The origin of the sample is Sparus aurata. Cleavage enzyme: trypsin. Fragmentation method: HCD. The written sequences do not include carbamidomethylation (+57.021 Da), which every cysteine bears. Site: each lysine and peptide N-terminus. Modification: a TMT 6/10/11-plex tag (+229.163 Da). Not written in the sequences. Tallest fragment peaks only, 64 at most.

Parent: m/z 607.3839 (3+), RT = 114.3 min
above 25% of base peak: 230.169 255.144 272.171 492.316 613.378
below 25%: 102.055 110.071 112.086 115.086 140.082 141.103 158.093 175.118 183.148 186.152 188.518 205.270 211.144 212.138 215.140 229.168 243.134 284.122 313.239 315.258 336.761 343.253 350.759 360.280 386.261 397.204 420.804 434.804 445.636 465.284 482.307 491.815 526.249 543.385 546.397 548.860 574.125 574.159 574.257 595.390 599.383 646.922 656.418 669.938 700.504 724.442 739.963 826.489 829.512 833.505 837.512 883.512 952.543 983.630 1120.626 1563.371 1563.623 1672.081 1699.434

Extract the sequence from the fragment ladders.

Given a precursor m/z of 607.3839 and a charge of 3+, the neutral mass equals 1819.130 Da.

y series, read from the C-terminus, starting from water plus a proton (19.018):
y1 175.118: +156.100 = R
y2 272.171: +97.053 = P
y4 482.307: +210.136 = a gap that may be L/I + P (this step gives no order)
y5 595.390: +113.083 = L/I
y6 724.442: +129.052 = E
y7 837.512: +113.070 = L/I
y8 952.543: +115.031 = D
y10 1120.626: +168.083 = a gap that may be A + P (this step gives no order)
From the final y ion to the whole peptide (MH+): 699.51 = a gap that may be K(+229.16) + L/I, after taking off the terminal +229.16 (this step gives no order)

b series, reading in from the N-terminus, initial value a proton (1.007):
b1 343.253: +342.246 = L/I with the terminal +229.16
b2 700.504: +357.251 = K(+229.16)
b ion 983.630: +283.126 = a gap that may be P + W (this step gives no order)

These steps get as far as LK{168.083}DLEL{210.136}PR, leaving the gaps open. L stands for leucine or isoleucine, which have the same mass.

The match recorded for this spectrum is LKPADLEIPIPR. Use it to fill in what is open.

168.083 Da is PA, whose residues add up to 168.090.
210.136 Da is PI, whose residues add up to 210.137.
Calculated mass 1819.134 Da; observed 1819.130 Da.

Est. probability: 99%
What each peak is:
- immonium E, 102.055
- immonium R-NH3, 112.086
- y1-NH3, 158.093
- y1, 175.118
- int(IP-CO), 183.148
- int(IP), 211.144
- int(LE-CO), 215.140
- cleaved tag, 230.169
- int(LE), 243.134
- y2-NH3, 255.144
- y2, 272.171
- int(PAD), 284.122
- a1, 315.258
- b1, 343.253
- b2++, 350.759
- int(PADL), 397.204
- b4++, 434.804
- y4-NH3, 465.284
- y4, 482.307
- b5++, 492.316
- int(PADLE), 526.249
- b6++, 548.860
- y5, 595.390
- b7++, 613.378
- b2, 700.504
- y6, 724.442
- y7, 837.512
- y8, 952.543
- b5, 983.630
- y10, 1120.626